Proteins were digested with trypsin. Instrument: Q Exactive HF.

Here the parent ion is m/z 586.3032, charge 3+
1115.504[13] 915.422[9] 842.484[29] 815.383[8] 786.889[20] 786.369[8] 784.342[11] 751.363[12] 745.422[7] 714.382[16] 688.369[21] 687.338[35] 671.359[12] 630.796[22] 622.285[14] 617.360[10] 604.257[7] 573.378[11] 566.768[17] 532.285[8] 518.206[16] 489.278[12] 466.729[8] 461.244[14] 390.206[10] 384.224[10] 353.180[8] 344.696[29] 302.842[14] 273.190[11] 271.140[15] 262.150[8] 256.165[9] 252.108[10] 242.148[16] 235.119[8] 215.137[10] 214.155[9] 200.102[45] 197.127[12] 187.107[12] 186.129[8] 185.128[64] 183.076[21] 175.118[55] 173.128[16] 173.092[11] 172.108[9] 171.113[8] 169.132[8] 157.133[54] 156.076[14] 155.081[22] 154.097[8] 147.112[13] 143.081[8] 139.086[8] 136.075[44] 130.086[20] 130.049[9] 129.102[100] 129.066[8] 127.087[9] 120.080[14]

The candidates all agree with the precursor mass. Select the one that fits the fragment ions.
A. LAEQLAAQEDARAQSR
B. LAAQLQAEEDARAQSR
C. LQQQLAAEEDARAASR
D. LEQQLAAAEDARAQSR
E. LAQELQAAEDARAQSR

LAAQLQAEEDARAQSR, labeled B. Matches (b and y ions) = 9 for A, 14 for B, 3 for C, 7 for D and 9 for E.

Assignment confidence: 99%
Labelled peaks: y1 at 175.118 | y2 at 262.150 | y3 at 390.206 | y4 at 461.244 | y6++ at 344.696 | y8++ at 466.729 | y10++ at 566.768 | y11++ at 630.796 | y12++ at 687.338 | y13++ at 751.363 | y14++ at 786.889 | b2 at 185.128 | b3 at 256.165 | b4 at 384.224 | y6-NH3 at 671.359 | y8-NH3 at 915.422 | y10-NH3 at 1115.504 | y11-NH3++ at 622.285 | a2 at 157.133 | int AAQ at 271.140